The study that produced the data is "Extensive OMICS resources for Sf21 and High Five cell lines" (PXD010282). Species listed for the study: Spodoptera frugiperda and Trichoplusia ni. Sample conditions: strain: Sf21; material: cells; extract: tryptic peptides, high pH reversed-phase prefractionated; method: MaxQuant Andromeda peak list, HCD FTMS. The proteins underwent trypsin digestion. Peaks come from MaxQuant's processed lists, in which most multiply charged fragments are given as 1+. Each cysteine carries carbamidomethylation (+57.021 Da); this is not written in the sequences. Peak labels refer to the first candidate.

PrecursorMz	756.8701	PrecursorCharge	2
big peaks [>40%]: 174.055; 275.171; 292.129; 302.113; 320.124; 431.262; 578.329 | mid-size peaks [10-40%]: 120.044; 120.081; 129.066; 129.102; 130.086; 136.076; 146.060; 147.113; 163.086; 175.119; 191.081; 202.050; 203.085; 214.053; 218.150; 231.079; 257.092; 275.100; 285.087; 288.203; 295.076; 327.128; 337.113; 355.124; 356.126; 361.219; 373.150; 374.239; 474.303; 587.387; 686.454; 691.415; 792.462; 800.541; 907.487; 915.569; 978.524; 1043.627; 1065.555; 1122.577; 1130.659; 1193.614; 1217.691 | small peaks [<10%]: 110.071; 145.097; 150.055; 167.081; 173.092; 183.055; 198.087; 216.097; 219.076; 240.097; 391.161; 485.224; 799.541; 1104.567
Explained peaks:
147.113 → y1
218.150 → y2
275.171 → y3
374.239 → y4
431.262 → y5
578.329 → y6
691.415 → y7
792.462 → y8
907.487 → y9
978.524 → y10
1065.555 → y11
1122.577 → y12
1193.614 → y13
320.124 → b2
391.161 → b3
129.102 → y1-H2O
130.086 → y1-NH3
1104.567 → y12-H2O
302.113 → b2-H2O
373.150 → b3-H2O
191.081 → a1
292.129 → a2
129.066 → AG internal
145.097 → TA-CO internal
173.092 → TA internal
198.087 → AGS-H2O internal
216.097 → AGS internal
120.081 → imm. F
Candidate peptides: {"W[Dioxidation]TAGSADTLFGVGAK": "90%"}
Mods: dioxidation on W1
Formula: C67H101N17O23
Theoretical neutral mass: 1511.7256 Da
Error: +0.0 ppm
Intensity explained: 52%
Cleavages seen: 13 of 14
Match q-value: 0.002